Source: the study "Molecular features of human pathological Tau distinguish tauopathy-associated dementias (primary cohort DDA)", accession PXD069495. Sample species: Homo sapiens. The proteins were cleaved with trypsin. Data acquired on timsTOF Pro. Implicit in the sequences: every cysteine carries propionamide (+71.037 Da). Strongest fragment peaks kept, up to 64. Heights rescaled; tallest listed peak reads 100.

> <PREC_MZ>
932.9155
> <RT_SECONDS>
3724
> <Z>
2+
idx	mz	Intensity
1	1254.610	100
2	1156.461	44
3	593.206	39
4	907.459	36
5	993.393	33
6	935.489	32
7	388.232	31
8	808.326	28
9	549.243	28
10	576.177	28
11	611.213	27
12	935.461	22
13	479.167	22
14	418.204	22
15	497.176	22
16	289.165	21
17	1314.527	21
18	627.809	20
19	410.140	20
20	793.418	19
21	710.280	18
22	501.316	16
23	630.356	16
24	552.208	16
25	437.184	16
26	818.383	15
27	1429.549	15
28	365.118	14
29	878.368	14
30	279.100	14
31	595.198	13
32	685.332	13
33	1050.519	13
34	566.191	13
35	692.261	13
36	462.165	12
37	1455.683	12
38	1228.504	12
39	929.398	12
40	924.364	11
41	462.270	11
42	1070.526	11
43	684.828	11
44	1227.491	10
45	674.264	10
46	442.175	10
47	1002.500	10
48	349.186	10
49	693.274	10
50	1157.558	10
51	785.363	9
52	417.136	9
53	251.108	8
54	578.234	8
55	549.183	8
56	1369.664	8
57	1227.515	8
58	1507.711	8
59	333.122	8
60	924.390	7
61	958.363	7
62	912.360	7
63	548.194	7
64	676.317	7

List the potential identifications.
N(+0.98)YMSNPSYNYEIVNR
Posterior probability: 0.99

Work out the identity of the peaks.
b2	279.100
y2	289.165
internal-MSN	333.122
y3	388.232
b3	410.140
b4-H2O	479.167
b4	497.176
y4	501.316
b5-H2O	593.206
b5	611.213
y10++	627.809
y5	630.356
y11-NH3++	676.317
y11++	684.828
y11++ M+1	685.332
y13-NH3++	785.363
y6	793.418
y7	907.459
parent-NH3++	924.390
b8	958.363
y8	1070.526
y9	1157.558
y10	1254.610
y12	1455.683

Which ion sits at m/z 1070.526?
That peak, m/z 1070.526, is y8: the last 8 residues (YNYEIVNR), charge 1+.

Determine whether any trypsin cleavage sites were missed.
Count: 0.

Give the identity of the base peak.
m/z: 1254.610 | Ion: y10 | Description: the last 10 residues (PSYNYEIVNR), charge 1+